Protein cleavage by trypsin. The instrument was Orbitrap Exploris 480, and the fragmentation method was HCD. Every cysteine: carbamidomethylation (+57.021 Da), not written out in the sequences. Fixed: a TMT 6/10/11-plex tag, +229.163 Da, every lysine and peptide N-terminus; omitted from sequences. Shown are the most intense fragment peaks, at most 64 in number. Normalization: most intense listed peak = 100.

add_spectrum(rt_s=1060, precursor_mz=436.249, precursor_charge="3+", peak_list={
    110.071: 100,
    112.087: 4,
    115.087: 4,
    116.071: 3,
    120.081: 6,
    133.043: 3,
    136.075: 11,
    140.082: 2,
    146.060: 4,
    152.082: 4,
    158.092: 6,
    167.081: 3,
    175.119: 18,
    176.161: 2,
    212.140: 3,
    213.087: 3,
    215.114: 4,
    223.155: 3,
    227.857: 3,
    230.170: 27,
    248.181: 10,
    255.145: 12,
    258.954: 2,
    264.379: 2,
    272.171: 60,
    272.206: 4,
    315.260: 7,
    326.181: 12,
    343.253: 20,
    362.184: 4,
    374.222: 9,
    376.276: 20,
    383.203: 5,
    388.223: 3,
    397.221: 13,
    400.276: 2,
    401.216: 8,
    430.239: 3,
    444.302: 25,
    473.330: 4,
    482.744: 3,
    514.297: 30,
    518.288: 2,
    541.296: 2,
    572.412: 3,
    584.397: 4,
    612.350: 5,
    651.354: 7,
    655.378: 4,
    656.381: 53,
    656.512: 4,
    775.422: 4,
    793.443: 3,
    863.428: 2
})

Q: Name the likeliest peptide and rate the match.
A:
* ITPDHLEPR (0.99)

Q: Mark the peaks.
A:
- y1 +R, 175.119
- y2 +P, 272.171
- y3 +E, 401.216
- y4 +L, 514.297
- y5 +H, 651.354
- y5++, 326.181
- y7 +PD, 863.428
- y8++ +T, 482.744
- b1 +I, 343.253
- b2 +T, 444.302
- b4 +PD, 656.381
- b5 +H, 793.443
- b5++, 397.221
- b7++ +LE, 518.288
- y1-NH3, 158.092
- y2-NH3, 255.145
- y3-H2O, 383.203
- b5-H2O, 775.422
- b5-H2O++, 388.223
- a1, 315.260
- p-H2O+++, 430.239
- internal PD, 213.087
- H immonium, 110.071
- R-NH3 immonium, 112.087
- tag ion, 230.170

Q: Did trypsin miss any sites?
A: No.